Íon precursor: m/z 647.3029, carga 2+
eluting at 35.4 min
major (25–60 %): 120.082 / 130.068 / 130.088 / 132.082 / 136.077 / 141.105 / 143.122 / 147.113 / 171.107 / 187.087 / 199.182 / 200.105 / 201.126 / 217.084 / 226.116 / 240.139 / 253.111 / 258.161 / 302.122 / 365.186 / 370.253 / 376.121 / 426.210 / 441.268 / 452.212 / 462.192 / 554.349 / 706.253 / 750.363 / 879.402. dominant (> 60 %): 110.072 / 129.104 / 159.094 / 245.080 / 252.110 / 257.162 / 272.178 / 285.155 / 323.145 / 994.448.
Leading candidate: LWDEMMQAAAK - 0.90
PTMs: none; Formula: C56H88N14O17S2; Calculated mass: 1292.5893 Da; Mass error: +1.5 ppm; Bond coverage: 4 of 10; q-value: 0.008; Protein match: TRPM8 channel-associated factor 3 (LOC100358868, G1SF28); Residues: 681-691; Species: Oryctolagus cuniculus; Observed mass: 1292.591 Da; Order taken from the database: L1-W2, M5-A10
Ion assignments: 129.104 = y1-H2O, 130.088 = y1-NH3, 147.113 = y1, 159.094 = immonium W, 201.126 = y2-NH3, 272.178 = a2, 750.363 = y7, 879.402 = y8, 994.448 = y9

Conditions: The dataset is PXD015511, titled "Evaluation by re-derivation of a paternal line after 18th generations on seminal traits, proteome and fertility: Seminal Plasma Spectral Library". Source species: Oryctolagus cuniculus. enzyme=trypsin. Which instrument? TripleTOF 5600.